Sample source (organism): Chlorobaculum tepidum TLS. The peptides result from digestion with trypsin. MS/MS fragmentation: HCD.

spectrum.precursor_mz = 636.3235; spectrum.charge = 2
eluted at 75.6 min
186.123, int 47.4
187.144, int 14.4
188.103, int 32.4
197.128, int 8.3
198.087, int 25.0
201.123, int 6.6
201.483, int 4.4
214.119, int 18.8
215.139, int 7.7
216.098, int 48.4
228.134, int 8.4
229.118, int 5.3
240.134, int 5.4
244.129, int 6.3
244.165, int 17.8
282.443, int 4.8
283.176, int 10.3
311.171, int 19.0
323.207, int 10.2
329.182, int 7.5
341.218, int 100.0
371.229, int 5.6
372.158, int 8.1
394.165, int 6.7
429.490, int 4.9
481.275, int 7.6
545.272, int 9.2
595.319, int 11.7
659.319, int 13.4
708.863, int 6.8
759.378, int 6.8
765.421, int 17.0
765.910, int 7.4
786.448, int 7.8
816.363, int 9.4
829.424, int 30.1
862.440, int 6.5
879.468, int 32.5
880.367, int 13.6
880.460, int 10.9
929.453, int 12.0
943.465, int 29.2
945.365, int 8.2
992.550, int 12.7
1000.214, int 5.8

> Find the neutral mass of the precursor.
The calculation (m/z − 1.00728) × 2 returns 1270.632 Da.

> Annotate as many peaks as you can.
y3: 341.218
b2: 216.098
y9-CH4SO: 879.468
a2: 188.103
y8: 829.424
y9: 943.465
b2-H2O: 198.087
b3-H2O: 311.171
y2: 244.165
y8-CH4SO: 765.421
internal TI-CO: 187.144
y6: 659.319
y10-CH4SO: 992.550
b6-H2O: 595.319
y3-H2O: 323.207
y5: 545.272
internal IN: 228.134
internal TI-H2O: 197.128
internal TI: 215.139
y5-CH4SO: 481.275
b3: 329.182

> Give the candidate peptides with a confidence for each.
NTINGLNGM[+15.9949]PPK
P(correct): 0.99

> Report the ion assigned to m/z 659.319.
m/z 659.319, ion y6, the last 6 residues (NGMPPK), charge 1+.

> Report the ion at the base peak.
For m/z 341.218, the assignment is y3: the last 3 residues (PPK), charge 1+.

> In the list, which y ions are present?
y2, y3, y5, y6, y8 and y9.